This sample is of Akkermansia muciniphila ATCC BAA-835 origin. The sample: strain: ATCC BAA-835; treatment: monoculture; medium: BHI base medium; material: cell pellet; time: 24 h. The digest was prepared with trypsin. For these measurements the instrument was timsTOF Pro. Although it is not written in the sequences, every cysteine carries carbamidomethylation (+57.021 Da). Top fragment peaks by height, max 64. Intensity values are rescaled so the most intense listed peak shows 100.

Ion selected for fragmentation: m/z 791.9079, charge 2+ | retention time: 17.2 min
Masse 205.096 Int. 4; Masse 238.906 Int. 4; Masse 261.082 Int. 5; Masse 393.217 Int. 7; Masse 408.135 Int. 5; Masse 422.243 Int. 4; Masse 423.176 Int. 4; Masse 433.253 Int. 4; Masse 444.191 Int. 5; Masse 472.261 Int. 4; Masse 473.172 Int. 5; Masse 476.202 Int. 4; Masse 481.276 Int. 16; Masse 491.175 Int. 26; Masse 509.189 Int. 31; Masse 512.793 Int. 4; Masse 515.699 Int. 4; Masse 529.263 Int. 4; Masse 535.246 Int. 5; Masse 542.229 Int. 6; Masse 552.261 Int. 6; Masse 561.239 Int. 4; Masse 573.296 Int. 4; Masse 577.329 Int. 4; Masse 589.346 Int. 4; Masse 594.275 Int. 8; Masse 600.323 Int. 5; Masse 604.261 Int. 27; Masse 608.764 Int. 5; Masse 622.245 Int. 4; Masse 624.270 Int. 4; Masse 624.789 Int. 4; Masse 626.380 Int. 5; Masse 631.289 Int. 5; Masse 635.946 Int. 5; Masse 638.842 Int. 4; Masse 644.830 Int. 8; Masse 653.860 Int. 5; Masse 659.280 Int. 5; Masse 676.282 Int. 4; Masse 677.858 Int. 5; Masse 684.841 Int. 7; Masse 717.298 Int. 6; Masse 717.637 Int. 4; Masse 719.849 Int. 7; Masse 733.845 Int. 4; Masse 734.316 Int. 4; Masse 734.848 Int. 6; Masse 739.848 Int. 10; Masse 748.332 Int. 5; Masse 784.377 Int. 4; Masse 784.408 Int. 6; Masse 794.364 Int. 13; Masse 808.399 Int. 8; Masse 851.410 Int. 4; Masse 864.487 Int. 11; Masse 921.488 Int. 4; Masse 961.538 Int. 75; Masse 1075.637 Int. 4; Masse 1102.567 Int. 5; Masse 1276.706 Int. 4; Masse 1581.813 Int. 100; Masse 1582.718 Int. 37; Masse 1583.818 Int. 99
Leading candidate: DYETLPPIVVDHGK [90%]
Mods: none
Chemical formula: C72H111N17O23
Calculated monoisotopic mass: 1581.8039 Da
Matched intensity: 28%
Species: Akkermansia muciniphila
Precursor neutral mass: 1581.801 Da
Order not fixed by the main ion series: D1-E3, P7-K14
Fragment matches: 961.538 y9; 509.189 b4; 604.261 b5-H2O; 491.175 b4-H2O; 481.276 y9 2+; 864.487 y8; 408.135 b3; 261.082 b2-H2O; 472.261 y9-H2O 2+